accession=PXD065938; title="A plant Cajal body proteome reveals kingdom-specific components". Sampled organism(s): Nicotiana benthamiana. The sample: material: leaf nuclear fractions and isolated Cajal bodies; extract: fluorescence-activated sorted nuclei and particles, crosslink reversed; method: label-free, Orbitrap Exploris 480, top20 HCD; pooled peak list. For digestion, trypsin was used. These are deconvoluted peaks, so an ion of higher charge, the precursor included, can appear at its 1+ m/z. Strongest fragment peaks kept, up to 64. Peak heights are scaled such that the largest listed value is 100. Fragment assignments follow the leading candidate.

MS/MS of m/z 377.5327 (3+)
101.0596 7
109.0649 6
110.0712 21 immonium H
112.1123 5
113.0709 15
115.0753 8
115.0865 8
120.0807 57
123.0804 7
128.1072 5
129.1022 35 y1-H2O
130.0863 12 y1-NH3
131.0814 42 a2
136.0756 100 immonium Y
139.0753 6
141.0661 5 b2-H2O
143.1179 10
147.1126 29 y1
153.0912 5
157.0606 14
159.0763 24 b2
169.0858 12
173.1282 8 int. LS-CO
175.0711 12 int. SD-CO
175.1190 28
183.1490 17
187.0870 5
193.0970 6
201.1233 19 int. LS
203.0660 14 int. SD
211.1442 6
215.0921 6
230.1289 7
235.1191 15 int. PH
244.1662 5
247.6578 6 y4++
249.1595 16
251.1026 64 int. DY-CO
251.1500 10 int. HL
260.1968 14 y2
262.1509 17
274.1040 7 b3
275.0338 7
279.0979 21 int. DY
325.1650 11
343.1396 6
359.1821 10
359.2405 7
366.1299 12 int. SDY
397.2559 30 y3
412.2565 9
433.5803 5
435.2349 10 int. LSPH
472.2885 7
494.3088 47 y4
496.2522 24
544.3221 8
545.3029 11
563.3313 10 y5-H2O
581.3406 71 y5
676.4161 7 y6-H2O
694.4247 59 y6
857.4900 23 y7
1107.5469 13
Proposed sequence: ASDYLSPHLK (99%)
Modifications: none
Matched intensity: 65%